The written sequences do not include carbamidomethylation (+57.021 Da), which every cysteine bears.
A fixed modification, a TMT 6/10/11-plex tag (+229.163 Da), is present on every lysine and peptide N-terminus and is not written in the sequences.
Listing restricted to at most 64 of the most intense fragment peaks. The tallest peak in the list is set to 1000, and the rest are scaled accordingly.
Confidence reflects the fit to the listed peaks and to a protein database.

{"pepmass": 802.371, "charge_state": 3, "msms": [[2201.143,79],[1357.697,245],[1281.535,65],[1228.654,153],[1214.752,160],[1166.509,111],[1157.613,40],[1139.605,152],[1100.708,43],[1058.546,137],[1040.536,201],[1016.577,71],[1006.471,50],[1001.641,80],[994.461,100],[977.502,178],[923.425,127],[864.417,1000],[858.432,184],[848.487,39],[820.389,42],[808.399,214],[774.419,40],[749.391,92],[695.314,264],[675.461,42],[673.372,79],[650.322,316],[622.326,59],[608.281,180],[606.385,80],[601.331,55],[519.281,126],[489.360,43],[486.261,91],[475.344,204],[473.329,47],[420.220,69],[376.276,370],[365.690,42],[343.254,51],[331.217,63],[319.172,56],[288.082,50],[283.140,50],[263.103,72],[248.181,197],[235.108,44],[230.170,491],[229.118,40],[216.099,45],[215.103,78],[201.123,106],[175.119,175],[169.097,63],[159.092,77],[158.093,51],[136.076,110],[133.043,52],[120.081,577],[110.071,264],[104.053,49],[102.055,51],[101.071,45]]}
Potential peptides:
  TMGMVDIFN[Deamidated]GDADLSGMTGSR	99%
Mods: deamidation on N9
Theoretical neutral mass: 2404.0912 Da
Intensity explained: 56%
Bonds covered: 16 of 20
From protein: Serpin B3 (SERPINB3, P29508)
Residues: 301-321
Organism: Homo sapiens
Order not fixed by the main ion series: M2-G3, G10-D11, G16-M17, G19-S20
Peak identities:
- 175.119: y1
- 319.172: y3
- 420.220: y4
- 608.281: y6
- 695.314: y7
- 808.399: y8
- 923.425: y9
- 994.461: y10
- 1166.509: y12
- 1281.535: y13
- 331.217: b1
- 519.281: b3
- 650.322: b4
- 749.391: b5
- 864.417: b6
- 977.502: b7
- 158.093: y1-NH3
- 622.326: a4
- 201.123: LS internal
- 215.103: VD internal
- 229.118: DI internal
- 235.108: FN[Deamidated]-CO internal
- 263.103: FN[Deamidated] internal
- 288.082: N[Deamidated]GD internal
- 104.053: imm(M)
- 120.081: imm(F)
- 230.170: cleaved tag

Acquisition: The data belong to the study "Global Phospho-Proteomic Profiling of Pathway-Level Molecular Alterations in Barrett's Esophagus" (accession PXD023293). The sample originates from Homo sapiens. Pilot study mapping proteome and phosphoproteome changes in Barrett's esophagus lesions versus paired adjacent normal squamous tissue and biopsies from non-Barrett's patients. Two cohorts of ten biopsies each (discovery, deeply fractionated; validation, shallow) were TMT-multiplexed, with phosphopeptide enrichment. Enzyme: trypsin. The mass spectrometer used for acquisition was Q Exactive HF-X. Multiply charged fragments may be listed at their singly charged m/z, since the data were charge-deconvoluted.